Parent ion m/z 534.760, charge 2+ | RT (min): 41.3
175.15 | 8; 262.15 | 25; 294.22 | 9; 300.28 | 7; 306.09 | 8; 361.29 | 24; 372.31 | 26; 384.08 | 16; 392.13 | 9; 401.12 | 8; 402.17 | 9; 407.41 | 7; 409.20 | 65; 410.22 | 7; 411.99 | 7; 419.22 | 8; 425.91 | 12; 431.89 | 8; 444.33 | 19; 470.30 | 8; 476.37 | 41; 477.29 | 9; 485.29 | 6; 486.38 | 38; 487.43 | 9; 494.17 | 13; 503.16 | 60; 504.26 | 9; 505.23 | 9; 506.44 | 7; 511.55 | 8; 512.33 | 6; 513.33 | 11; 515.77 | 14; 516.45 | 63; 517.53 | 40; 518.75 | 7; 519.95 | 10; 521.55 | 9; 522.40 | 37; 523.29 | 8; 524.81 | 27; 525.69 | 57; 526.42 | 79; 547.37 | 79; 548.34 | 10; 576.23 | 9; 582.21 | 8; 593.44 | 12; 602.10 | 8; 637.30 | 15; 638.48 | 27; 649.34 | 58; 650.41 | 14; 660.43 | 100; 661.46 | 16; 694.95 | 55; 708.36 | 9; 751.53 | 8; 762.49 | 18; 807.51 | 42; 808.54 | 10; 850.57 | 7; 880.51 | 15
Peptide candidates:
1) M[+15.9949]NFLADSVR (confidence 0.99)
Formula: C45H73N13O15S; Calculated mass: 1067.5070 Da; Explained intensity: 42%; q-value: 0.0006; Residues the ladder does not order: M1-N2, S7-V8
Peak annotations: 175.15 y1 +R | 361.29 y3 +SV | 476.37 y4 +D | 547.37 y5 +A | 660.43 y6 +L | 807.51 y7 +F | 262.15 b2 +M[+15.9949]N | 409.20 b3 +F | 522.40 b4 +L | 593.44 b5 +A | 708.36 b6 +D | 392.13 b3-NH3 | 505.23 b4-NH3 | 576.23 b5-NH3 | 525.69 prec-H2O^2+ | 410.22 b3 isotope | 477.29 y4 isotope | 523.29 b4 isotope | 548.34 y5 isotope | 661.46 y6 isotope | 808.54 y7 isotope

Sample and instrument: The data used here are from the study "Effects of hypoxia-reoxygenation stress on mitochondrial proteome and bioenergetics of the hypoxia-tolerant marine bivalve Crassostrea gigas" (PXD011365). The sample is from Magallana gigas. Enzyme: trypsin. For these spectra the fragmentation method was CID. Fragment tolerance: 0.5 m/z.